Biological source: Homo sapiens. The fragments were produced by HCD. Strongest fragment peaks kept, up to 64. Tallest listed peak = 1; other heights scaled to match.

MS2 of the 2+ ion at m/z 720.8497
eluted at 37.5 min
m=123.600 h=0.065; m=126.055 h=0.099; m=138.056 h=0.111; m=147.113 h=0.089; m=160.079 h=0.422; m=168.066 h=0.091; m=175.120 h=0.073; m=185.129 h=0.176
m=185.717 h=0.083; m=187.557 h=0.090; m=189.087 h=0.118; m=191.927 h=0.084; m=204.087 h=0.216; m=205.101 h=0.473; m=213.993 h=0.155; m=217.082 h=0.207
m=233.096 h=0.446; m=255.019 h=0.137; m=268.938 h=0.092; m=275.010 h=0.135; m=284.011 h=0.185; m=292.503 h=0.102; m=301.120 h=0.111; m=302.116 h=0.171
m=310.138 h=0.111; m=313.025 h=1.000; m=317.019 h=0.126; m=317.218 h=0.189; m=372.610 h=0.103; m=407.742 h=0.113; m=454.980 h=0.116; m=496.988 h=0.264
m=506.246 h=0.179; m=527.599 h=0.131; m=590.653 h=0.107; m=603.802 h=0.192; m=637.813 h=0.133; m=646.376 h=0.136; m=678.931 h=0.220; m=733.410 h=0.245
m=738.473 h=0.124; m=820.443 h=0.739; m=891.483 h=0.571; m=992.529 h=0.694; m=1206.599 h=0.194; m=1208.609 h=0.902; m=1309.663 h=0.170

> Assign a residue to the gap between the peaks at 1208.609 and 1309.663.
The gap amounts to 101.054; the matching residue is threonine (T) at residue mass 101.048.

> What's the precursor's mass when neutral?
In daltons, 1439.685, from (m/z − 1.00728) × 2.

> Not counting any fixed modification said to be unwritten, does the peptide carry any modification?
No reportable modification.

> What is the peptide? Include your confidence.
  MTSETASSTIDGLK	secure, 99%

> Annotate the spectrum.
  1208.609 y12
  820.443 y8
  992.529 y10
  891.483 y9
  205.101 a2
  233.096 b2
  733.410 y7
  217.082 int. SE
  317.218 y3
  302.116 b3-H2O
  1309.663 y13
  646.376 y6
  189.087 int. TS
  147.113 y1

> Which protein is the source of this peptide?
Rab proteins geranylgeranyltransferase component A 1 (CHM, P24386), residues 343 to 356.

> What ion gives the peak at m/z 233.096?
Ion b2 is the peak at m/z 233.096: the first 2 residues (MT), charge 1+.

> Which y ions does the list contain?
y1, y3, y6, y7, y8, y9, y10, y12 and y13.